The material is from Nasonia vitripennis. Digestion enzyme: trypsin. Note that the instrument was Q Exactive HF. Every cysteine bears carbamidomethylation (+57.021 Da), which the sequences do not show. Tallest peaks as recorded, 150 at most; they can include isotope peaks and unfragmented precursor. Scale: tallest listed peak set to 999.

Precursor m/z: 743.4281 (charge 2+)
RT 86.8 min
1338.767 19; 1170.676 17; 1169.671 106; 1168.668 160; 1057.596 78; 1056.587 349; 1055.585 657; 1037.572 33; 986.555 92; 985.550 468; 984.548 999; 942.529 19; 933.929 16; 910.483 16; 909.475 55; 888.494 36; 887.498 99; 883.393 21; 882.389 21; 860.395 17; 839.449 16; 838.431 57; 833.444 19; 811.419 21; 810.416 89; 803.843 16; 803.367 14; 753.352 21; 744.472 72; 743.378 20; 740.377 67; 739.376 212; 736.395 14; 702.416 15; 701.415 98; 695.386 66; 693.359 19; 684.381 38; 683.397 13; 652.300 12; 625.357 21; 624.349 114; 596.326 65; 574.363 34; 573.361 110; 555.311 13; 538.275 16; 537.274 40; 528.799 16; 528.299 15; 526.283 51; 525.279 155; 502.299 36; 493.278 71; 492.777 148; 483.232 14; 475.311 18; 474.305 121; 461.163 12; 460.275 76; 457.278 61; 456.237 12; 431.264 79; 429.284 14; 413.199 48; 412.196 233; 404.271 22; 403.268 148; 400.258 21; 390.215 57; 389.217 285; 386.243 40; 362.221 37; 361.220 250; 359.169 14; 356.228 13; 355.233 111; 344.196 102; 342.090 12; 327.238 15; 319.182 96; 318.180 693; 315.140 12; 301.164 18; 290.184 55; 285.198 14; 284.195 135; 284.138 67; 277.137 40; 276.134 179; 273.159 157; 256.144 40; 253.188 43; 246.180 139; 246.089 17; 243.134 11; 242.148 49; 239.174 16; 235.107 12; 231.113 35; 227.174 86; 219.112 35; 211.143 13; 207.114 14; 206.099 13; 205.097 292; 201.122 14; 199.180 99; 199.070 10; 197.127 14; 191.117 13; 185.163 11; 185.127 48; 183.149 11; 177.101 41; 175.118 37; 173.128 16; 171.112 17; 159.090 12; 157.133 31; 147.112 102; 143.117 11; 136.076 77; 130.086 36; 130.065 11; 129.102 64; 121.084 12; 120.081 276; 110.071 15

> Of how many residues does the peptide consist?
13 residues in total.

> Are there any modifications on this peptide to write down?
No, there is none to report.

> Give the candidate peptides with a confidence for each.
FGLIAPWQLVDVK - 99%

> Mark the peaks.
120.08 (imm. F), 121.08 (imm. F isotope), 129.10 (y1-H2O), 130.09 (y1-NH3), 143.12 (int. GL-CO), 147.11 (y1), 157.13 (int. IA-CO), 159.09 (imm. W), 171.11 (int. GL), 177.10 (a2), 185.13 (int. IA), 199.18 (int. LI-CO), 205.10 (b2), 206.10 (b2 isotope), 227.17 (int. LI), 242.15 (int. QL), 246.18 (y2), 256.14 (int. PW-CO), 284.14 (int. PW), 284.20 (int. GLI), 285.20 (int. GLI isotope), 290.18 (a3), 318.18 (b3), 319.18 (b3 isotope), 355.23 (int. GLIA), 403.27 (a4), 404.27 (a4 isotope), 412.20 (int. PWQ), 413.20 (int. PWQ isotope), 431.26 (b4), 460.28 (y4), 474.31 (a5), 475.31 (a5 isotope), 483.23 (int. APWQ), 492.78 (y8(2+)), 493.28 (y8(2+) isotope), 502.30 (b5), 525.28 (int. PWQL), 526.28 (int. PWQL isotope), 528.30 (y9(2+)), 528.80 (y9(2+) isotope), 573.36 (y5), 574.36 (y5 isotope), 624.35 (int. PWQLV), 625.36 (int. PWQLV isotope), 701.42 (y6), 702.42 (y6 isotope), 739.38 (int. PWQLVD), 740.38 (int. PWQLVD isotope), 887.50 (y7), 888.49 (y7 isotope), 984.55 (y8), 985.55 (y8 isotope), 986.56 (y8 2nd isotope), 1037.57 (y9-H2O), 1055.59 (y9), 1056.59 (y9 isotope), 1057.60 (y9 2nd isotope), 1168.67 (y10), 1169.67 (y10 isotope), 1170.68 (y10 2nd isotope), 1338.77 (y12)